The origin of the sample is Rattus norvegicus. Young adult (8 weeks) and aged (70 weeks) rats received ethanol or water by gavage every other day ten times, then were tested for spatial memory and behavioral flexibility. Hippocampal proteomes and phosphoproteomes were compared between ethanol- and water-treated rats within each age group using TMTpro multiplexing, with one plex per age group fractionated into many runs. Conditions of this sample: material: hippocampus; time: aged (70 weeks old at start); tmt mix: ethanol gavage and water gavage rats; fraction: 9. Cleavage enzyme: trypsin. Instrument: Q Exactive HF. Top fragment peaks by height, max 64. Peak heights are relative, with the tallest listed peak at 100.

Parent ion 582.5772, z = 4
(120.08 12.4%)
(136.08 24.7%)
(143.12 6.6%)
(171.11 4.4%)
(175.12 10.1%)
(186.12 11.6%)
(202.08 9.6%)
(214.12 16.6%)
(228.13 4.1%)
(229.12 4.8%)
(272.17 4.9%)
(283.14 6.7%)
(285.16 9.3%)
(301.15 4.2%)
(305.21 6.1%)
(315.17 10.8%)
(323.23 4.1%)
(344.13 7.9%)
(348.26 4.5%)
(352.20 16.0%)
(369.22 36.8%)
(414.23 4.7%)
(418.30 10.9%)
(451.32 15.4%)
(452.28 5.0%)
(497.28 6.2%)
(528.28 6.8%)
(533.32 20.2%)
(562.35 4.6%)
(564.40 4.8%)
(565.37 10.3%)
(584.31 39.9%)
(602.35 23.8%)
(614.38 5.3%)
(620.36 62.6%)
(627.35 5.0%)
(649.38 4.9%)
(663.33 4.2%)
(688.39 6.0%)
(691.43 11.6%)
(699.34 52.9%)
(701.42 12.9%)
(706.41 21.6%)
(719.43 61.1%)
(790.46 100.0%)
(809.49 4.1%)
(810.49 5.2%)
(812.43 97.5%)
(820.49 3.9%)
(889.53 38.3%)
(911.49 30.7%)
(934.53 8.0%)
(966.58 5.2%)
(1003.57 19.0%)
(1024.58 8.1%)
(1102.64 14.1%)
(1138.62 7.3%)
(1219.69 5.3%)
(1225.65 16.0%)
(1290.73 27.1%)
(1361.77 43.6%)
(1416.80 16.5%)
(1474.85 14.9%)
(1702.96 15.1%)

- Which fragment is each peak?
  143.12,internal VA-CO
171.11,internal VA
175.12,y1
186.12,internal VN-CO
202.08,internal SN
214.12,internal VN
228.13,internal NL
229.12,internal LD
272.17,y2
283.14,internal NVS-H2O
285.16,internal AVN
301.15,internal NVS
305.21,whole tag
315.17,internal SNL
352.20,y3-NH3
369.22,y3
414.23,internal VSNL
418.30,b1
497.28,y4
533.32,b2
584.31,y5
602.35,b3-H2O
620.36,b3
691.43,a4
699.34,y6
701.42,b4-H2O
719.43,b4
790.46,b5
812.43,y7
889.53,b6
911.49,y8
1003.57,b7
1024.58,y9
1102.64,b8
1138.62,y10
1225.65,y11
1416.80,b11

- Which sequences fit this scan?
  [+304.2071]-IDSVAVNVSNLVLDSQPPR
Match probability: 99%

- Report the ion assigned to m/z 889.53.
  m/z 889.53 is assigned as b6, that is, the first 6 residues (IDSVAV), charge 1+.

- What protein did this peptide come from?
  ubiquitinyl hydrolase 1 (Otud6b, A0A1W2Q6D9), residues 110 to 128; the same sequence is also encoded elsewhere (other genes: 2).

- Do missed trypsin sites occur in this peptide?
  Zero.